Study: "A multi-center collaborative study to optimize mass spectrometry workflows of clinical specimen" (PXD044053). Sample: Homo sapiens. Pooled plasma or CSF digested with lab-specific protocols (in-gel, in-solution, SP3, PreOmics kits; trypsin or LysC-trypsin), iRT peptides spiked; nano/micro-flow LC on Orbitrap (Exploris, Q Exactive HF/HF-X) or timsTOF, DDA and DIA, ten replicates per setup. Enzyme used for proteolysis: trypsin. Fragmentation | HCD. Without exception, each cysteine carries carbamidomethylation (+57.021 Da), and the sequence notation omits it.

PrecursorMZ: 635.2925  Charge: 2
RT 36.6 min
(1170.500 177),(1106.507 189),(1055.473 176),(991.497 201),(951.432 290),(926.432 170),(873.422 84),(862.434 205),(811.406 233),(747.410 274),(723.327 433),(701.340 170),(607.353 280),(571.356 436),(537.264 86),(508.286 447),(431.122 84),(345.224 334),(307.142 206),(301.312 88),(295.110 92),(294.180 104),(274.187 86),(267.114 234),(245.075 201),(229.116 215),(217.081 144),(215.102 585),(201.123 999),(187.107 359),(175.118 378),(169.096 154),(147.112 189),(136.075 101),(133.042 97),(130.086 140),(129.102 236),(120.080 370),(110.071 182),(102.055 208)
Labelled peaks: 102.055 = imm(E); 136.075 = imm(Y); 175.118 = y1; 187.107 = a2; 215.102 = b2; 274.187 = y2; 345.224 = y3; 508.286 = y4; 607.353 = y5; 747.410 = y7-CH4SO; 811.406 = y7; 862.434 = y8-CH4SO; 926.432 = y8; 1055.473 = y9; 1106.507 = y10-CH4SO; 1170.500 = y10
Hits:
1) VDEDGM[+15.9949]VYAVR: very high
Modifications: oxidation on M6
Formula: C53H84N14O20S
Mass error: -0.2 ppm
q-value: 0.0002
Protein match: Cadherin-2 (CDH2, P19022)
Observed mass: 1268.570 Da
Order not fixed by the main ion series: G5-M6